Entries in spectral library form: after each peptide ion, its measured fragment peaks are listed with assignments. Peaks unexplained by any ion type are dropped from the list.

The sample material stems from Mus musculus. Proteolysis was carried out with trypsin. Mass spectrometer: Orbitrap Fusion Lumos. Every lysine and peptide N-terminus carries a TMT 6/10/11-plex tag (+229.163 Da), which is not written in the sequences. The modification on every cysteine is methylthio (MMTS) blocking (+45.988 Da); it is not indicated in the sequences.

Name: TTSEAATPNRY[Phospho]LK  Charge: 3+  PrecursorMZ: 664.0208
- 230.17(40) [whole tag]
- 303.22(6) [a1]
- 331.22(12) [b1]
- 376.28(16) [y1]
- 432.27(7) [b2]
- 444.75(5) [y4 2+]
- 489.36(10) [y2]
- 493.26(4) [y5-NH3 2+]
- 519.30(7) [b3]
- 541.78(19) [y6-NH3 2+]
- 550.30(32) [y6 2+]
- 592.31(4) [y7-NH3 2+]
- 600.82(16) [y7 2+]
- 620.35(7) [a4]
- 629.83(7) [b10 2+]
- 631.36(43) [prec-H3PO4 3+]
- 636.34(6) [y8 2+]
- 648.34(30) [b4]
- 658.02(100) [prec-H2O 3+]
- 671.86(28) [y9 2+]
- 691.38(3) [a5]
- 719.38(26) [b5]
- 727.37(3) [y10-H2O 2+]
- 732.39(11) [y3]
- 751.35(4) [b11 2+]
- 762.42(3) [a6]
- 779.89(8) [y11 2+]
- 790.41(34) [b6]
- 807.89(7) [b12 2+]
- 821.41(2) [y12-H2O 2+]
- 821.91(3) [y12-NH3 2+]
- 830.42(17) [y12 2+]
- 863.47(5) [a7]
- 871.46(2) [y4-NH3]
- 873.45(9) [b7-H2O]
- 891.46(33) [b7]
- 985.50(3) [y5-NH3]
- 1082.56(6) [y6-NH3]
- 1099.59(5) [y6]
Conf.: 99%

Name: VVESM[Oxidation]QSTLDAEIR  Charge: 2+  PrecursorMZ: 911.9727
- 158.09(1) [y1-NH3]
- 175.12(7) [y1]
- 230.17(16) [whole tag]
- 271.18(3) [y2-NH3]
- 288.20(14) [y2]
- 301.24(11) [a1]
- 329.24(16) [b1]
- 400.31(4) [a2]
- 428.31(9) [b2]
- 488.28(22) [y4]
- 529.35(2) [a3]
- 557.35(9) [b3]
- 603.31(2) [y5]
- 616.39(3) [a4]
- 644.38(5) [b4]
- 716.39(2) [y6]
- 727.42(2) [b5-CH4SO]
- 791.42(1) [b5]
- 817.44(2) [y7]
- 855.48(3) [b6-CH4SO]
- 879.97(100) [prec-CH4SO 2+]
- 902.97(2) [prec-H2O 2+]
- 904.47(6) [y8]
- 919.47(1) [b6]
- 942.51(2) [b7-CH4SO]
- 1015.50(1) [y9-NH3]
- 1032.53(3) [y9]
- 1043.56(1) [b8-CH4SO]
- 1089.55(5) [b8-H2O]
- 1115.57(3) [y10-CH4SO]
- 1202.60(5) [y11-CH4SO]
- 1271.67(7) [b10-CH4SO]
- 1331.64(6) [y12-CH4SO]
- 1335.66(2) [b10]
- 1430.71(9) [y13-CH4SO]
- 1471.74(3) [b12-CH4SO]
Conf.: 99%

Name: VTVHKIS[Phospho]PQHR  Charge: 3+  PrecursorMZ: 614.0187
- 110.07(4) [H immonium]
- 112.09(1) [R-NH3 immonium]
- 158.09(1) [y1-NH3]
- 175.12(14) [y1]
- 230.17(15) [whole tag]
- 295.15(1) [y2-NH3]
- 301.24(3) [a1]
- 312.18(3) [y2]
- 329.24(3) [b1]
- 430.29(2) [b2]
- 512.34(7) [b5 2+]
- 529.36(3) [b3]
- 537.29(15) [y4]
- 538.83(2) [y7-H3PO4 2+]
- 568.88(2) [b6 2+]
- 581.36(100) [prec-H3PO4 3+]
- 603.39(17) [b7-H3PO4 2+]
- 606.31(2) [y5-H3PO4]
- 607.36(2) [y8-H3PO4 2+]
- 608.02(2) [prec-H2O 3+]
- 666.41(1) [b4]
- 707.42(4) [y10-H3PO4 2+]
- 715.95(3) [b9-H3PO4 2+]
- 719.40(2) [y6-H3PO4]
- 784.48(4) [b10-H3PO4 2+]
Conf.: 99%

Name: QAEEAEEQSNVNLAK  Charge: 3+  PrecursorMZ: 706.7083
- 101.07(4) [Q immonium]
- 102.05(13) [E immonium]
- 186.12(5) [int(NV-CO)]
- 198.09(4) [int(QS-H2O)]
- 200.14(5) [int(NL-CO)]
- 201.09(7) [int(AE)]
- 202.08(7) [int(SN)]
- 214.12(7) [int(NV)]
- 216.10(3) [int(QS)]
- 228.13(3) [int(NL)]
- 230.17(21) [whole tag]
- 240.10(13) [int(EQ-H2O)]
- 241.08(8) [int(EE-H2O)]
- 258.11(8) [int(EQ)]
- 259.09(9) [int(EE)]
- 301.15(3) [int(SNV)]
- 330.13(4) [int(AEE)]
- 358.23(11) [b1]
- 376.28(50) [y1]
- 429.27(9) [b2]
- 447.31(100) [y2]
- 558.31(23) [b3]
- 560.40(36) [y3]
- 657.41(14) [y4-NH3]
- 659.36(5) [a4]
- 674.44(89) [y4]
- 687.35(58) [b4]
- 730.39(4) [a5]
- 740.38(5) [b5-H2O]
- 756.48(3) [y5-NH3]
- 758.39(66) [b5]
- 773.51(16) [y5]
- 859.44(9) [a6]
- 869.42(4) [b6-H2O]
- 870.52(4) [y6-NH3]
- 887.43(87) [b6]
- 887.55(9) [y6]
- 957.56(6) [y7-NH3]
- 974.58(10) [y7]
- 988.48(7) [a7]
- 998.46(4) [b7-H2O]
- 1016.47(49) [b7]
- 1116.54(3) [a8]
- 1126.52(2) [b8-H2O]
- 1127.52(3) [b8-H2O M+1]
- 1144.53(15) [b8]
- 1213.55(3) [b9-H2O]
- 1231.56(5) [b9]
- 1328.59(4) [b10-NH3]
- 1345.60(5) [b10]
Conf.: 99%

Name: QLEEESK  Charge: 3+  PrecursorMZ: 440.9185
- 102.05(33) [E immonium]
- 223.15(2) [y2-H2O 2+]
- 230.17(38) [whole tag]
- 231.10(2) [int(EE-CO)]
- 232.16(9) [y2 2+]
- 241.08(15) [int(EE-H2O)]
- 243.13(1) [int(LE)]
- 259.09(4) [int(EE)]
- 287.67(1) [y3-H2O 2+]
- 330.23(19) [a1]
- 358.23(100) [b1]
- 376.28(63) [y1]
- 443.32(15) [a2]
- 445.30(4) [y2-H2O]
- 454.29(4) [b2-NH3]
- 463.31(86) [y2]
- 471.31(72) [b2]
- 572.36(13) [a3]
- 574.34(18) [y3-H2O]
- 583.33(1) [b3-NH3]
- 592.35(27) [y3]
- 600.36(60) [b3]
- 701.40(11) [a4]
- 703.38(8) [y4-H2O]
- 711.39(2) [b4-H2O]
- 721.39(14) [y4]
- 729.40(30) [b4]
- 830.45(2) [a5]
- 832.42(1) [y5-H2O]
- 858.44(5) [b5]
Conf.: 98%